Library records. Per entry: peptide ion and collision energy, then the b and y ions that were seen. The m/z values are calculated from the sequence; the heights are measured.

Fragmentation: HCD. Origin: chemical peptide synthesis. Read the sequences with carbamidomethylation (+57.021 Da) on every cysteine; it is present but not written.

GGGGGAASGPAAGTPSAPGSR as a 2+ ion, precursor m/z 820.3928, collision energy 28
(172.0717,0.70) [b3]
(175.1190,4.07) [y1]
(229.0931,2.32) [b4]
(262.1510,1.60) [y2]
(286.1146,5.70) [b5]
(319.1725,2.98) [y3]
(357.1517,25.54) [b6]
(416.2252,81.54) [y4]
(428.1888,26.05) [b7]
(487.2623,9.63) [y5]
(515.2208,18.60) [b8]
(534.7753,5.91) [y12++]
(563.2860,3.71) [y13++]
(572.2423,14.55) [b9]
(574.2944,4.12) [y6]
(606.8020,3.23) [y14++]
(642.3206,6.95) [y15++]
(669.2951,2.00) [b10]
(671.3471,100.00) [y7]
(677.8391,2.78) [y16++]
(706.3499,2.29) [y17++]
(734.8606,1.55) [y18++]
(740.3322,10.02) [b11]
(763.3713,4.93) [y19++]
(772.3948,12.65) [y8]
(811.3693,54.44) [b12]
(829.4163,74.56) [y9]
(868.3907,5.14) [b13]
(900.4534,29.25) [y10]
(969.4385,17.74) [b14]
(971.4905,4.73) [y11]
(1068.5432,63.04) [y12]
(1125.5647,66.16) [y13]
(1153.5232,2.25) [b16]
(1212.5967,64.99) [y14]
(1224.5603,11.93) [b17]
(1283.6339,24.44) [y15]
(1354.6710,1.95) [y16]

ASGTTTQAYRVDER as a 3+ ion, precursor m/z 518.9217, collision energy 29
(159.0764,9.65) [b2]
(175.1190,4.55) [y1]
(304.1616,12.27) [y2]
(454.7329,1.54) [y7++]
(518.2569,34.28) [y4]
(518.7621,63.04) [y8++]
(519.2409,100.00) [b6]
(569.2860,10.62) [y9++]
(619.8098,15.72) [y10++]
(626.3018,1.96) [b12++]
(670.3337,8.36) [y11++]
(698.8444,46.02) [y12++]
(742.3604,16.46) [y13++]

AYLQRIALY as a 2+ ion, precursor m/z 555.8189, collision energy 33
(182.0812,60.69) [y1]
(235.1077,42.63) [b2]
(295.1652,29.88) [y2]
(316.6794,6.77) [b5++]
(348.1918,4.60) [b3]
(366.2024,0.97) [y3]
(373.2214,5.81) [b6++]
(382.2267,0.38) [y6++]
(408.7400,4.15) [b7++]
(438.7687,2.67) [y7++]
(476.2504,0.43) [b4]
(520.3004,0.38) [y8++]
(632.3515,24.62) [b5]
(635.3875,18.14) [y5]
(745.4355,28.42) [b6]
(763.4461,56.10) [y6]
(816.4727,66.21) [b7]
(876.5302,100.00) [y7]
(929.5567,32.67) [b8]
(1039.5935,4.45) [y8]

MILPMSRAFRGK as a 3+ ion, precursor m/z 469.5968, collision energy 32
(147.1128,2.08) [y1]
(204.1343,0.99) [y2]
(245.1318,18.62) [b2]
(358.2159,0.87) [b3]
(411.2407,1.57) [y7++]
(476.7609,2.92) [y8++]
(507.3038,0.62) [y4]
(525.2873,80.18) [y9++]
(578.3409,1.61) [y5]
(581.8293,100.00) [y10++]
(638.3713,36.35) [y11++]
(1049.5673,0.40) [y9]

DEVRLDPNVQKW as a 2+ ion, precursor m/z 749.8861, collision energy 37
(205.0972,2.39) [y1]
(245.0768,9.04) [b2]
(333.1921,19.64) [y2]
(344.1452,1.53) [b3]
(364.6823,1.61) [b6++]
(413.2087,1.17) [b7++]
(461.2507,1.79) [y3]
(470.2302,1.85) [b8++]
(500.2463,8.29) [b4]
(519.7643,2.93) [b9++]
(560.3191,0.60) [y4]
(613.3304,9.34) [b5]
(728.3574,100.00) [b6]
(771.4148,4.95) [y6]
(825.4101,5.43) [b7]
(939.4531,54.98) [b8]
(1038.5215,19.42) [b9]
(1166.5801,21.40) [b10]
(1294.6750,2.22) [b11]

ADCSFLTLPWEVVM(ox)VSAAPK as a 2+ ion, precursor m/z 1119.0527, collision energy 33
(147.1128,6.62) [y1]
(187.0713,8.07) [b2]
(244.1656,35.40) [y2]
(315.2027,11.46) [y3]
(347.1020,18.32) [b3]
(386.2398,5.28) [y4]
(434.1340,8.76) [b4]
(473.2718,23.07) [y5]
(572.3402,11.56) [y6]
(581.2025,15.73) [b5]
(665.3472,6.34) [y12++]
(694.2865,8.59) [b6]
(719.3756,15.66) [y7]
(721.8892,1.73) [y13++]
(795.3342,11.02) [b7]
(818.4440,10.82) [y8]
(908.4182,6.84) [b8]
(917.5125,7.78) [y9]
(1046.5551,7.12) [y10]
(1232.6344,5.96) [y11]
(1329.6871,100.00) [y12]
(1442.7712,15.65) [y13]
(1543.8188,9.55) [y14]

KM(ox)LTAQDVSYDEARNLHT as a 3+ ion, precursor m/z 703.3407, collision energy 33
(120.0655,47.24) [y1]
(129.0659,9.66) [y2++]
(195.1145,34.71) [b3++]
(257.1244,100.00) [y2]
(276.1376,39.41) [b2]
(356.1985,11.24) [y6++]
(370.2085,11.08) [y3]
(389.2217,21.82) [b3]
(402.6996,31.04) [b7++]
(420.7198,18.60) [y7++]
(452.2339,9.66) [b8++]
(478.2332,9.36) [y8++]
(484.2514,9.26) [y4]
(490.2694,17.14) [b4]
(559.7649,17.62) [y9++]
(561.3065,29.90) [b5]
(603.2809,22.19) [y10++]
(640.3525,22.11) [y5]
(652.8151,19.85) [y11++]
(689.3651,15.06) [b6]
(710.3286,14.74) [y12++]
(711.3896,29.20) [y6]
(774.3578,19.56) [y13++]
(804.3920,65.97) [b7]
(809.8764,25.33) [y14++]
(840.4323,43.09) [y7]
(860.4003,21.60) [y15++]
(869.9069,31.50) [b15++]
(903.4604,12.54) [b8]
(916.9423,28.06) [y16++]
(926.4489,49.43) [b16++]
(955.4592,52.10) [y8]
(990.4600,25.55) [y17++]
(1118.5225,28.43) [y9]
(1205.5546,54.77) [y10]
(1304.6229,14.00) [y11]
(1419.6499,10.79) [y12]

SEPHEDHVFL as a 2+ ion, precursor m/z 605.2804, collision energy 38
(132.1019,18.10) [y1]
(217.0819,53.17) [b2]
(279.1703,100.00) [y2]
(314.1347,3.13) [b3]
(416.6646,50.59) [b7++]
(448.7167,7.45) [y7++]
(451.1936,13.46) [b4]
(466.1989,4.06) [b8++]
(497.2431,3.88) [y8++]
(515.2977,6.26) [y4]
(580.2361,13.66) [b5]
(630.3246,4.87) [y5]
(695.2631,47.95) [b6]
(759.3672,5.92) [y6]
(832.3220,89.79) [b7]
(896.4261,11.41) [y7]
(931.3904,7.71) [b8]
(993.4789,11.86) [y8]